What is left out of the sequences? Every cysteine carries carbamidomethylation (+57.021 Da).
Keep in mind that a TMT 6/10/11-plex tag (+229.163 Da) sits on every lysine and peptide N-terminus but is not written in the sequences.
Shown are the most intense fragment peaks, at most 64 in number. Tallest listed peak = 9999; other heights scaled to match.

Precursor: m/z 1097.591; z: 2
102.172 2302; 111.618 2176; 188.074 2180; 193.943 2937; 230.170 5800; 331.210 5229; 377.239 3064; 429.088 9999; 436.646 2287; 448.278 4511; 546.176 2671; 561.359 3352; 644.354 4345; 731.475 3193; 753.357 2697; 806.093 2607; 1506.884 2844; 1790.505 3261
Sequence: FALGIFAINEAVESGDVGR, 90%
Modified residues: only the fixed ones; Chemical formula: C96[13C]4H157N24[15N]O30; Monoisotopic mass: 2193.1633 Da; Intensity explained: 38%; Backbone bonds with an ion: 5 of 18; Taxon: Rattus norvegicus; Neutral mass: 2193.167 Da
What each peak is:
331.210  y3
377.239  b1
448.278  b2
561.359  b3
731.475  b5
230.170  tag ion

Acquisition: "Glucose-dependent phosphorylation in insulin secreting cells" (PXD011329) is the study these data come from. Sample from Rattus norvegicus. The peptides come from proteins digested with trypsin. The spectra were recorded on LTQ Orbitrap Elite.